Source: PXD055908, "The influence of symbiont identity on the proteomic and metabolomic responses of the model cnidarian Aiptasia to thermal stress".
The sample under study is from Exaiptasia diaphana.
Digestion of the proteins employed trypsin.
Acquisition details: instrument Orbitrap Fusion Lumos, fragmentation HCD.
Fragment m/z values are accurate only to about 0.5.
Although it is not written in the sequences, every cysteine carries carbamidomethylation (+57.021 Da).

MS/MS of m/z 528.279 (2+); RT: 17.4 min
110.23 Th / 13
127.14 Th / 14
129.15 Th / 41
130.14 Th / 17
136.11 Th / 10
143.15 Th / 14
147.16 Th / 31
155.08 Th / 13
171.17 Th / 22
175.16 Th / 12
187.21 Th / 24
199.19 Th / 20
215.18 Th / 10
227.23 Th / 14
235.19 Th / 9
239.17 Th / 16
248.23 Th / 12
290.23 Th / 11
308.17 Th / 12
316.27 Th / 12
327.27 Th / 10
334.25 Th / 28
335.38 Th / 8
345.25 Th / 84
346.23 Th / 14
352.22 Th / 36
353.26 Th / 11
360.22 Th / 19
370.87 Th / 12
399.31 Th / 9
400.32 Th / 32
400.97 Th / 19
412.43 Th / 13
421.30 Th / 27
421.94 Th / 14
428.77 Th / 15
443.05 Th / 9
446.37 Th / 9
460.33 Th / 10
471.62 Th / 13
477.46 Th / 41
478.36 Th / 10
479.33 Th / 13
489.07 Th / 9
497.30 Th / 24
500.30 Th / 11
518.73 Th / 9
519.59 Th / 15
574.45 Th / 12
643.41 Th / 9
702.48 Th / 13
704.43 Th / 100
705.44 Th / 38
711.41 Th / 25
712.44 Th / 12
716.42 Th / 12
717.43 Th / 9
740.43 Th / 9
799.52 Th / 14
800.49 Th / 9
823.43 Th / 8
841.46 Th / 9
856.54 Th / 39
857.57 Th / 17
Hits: {"ITHPFDPTK": "99%"}
PTMs: none | Monoisotopic mass: 1054.5447 Da | Measured neutral mass: 1054.543 Da | Order not shown by the fragments: I1-T2, P4-F5
Assignments: 704.43 y6+, 345.25 y3+, 129.15 y1-H2O+, 705.44 y6+ isotope, 352.22 b3+, 147.16 y1+, 334.25 b3-H2O+, 421.30 y7++ or a4+, 711.41 b6+, 187.21 a2+, 519.59 prec-H2O++, 110.23 H immonium, 712.44 b6+ isotope, 248.23 y2+, 353.26 b3+ isotope, 327.27 y3-H2O+, 215.18 b2+, 460.33 y4+, 841.46 y7+, 823.43 y7-H2O+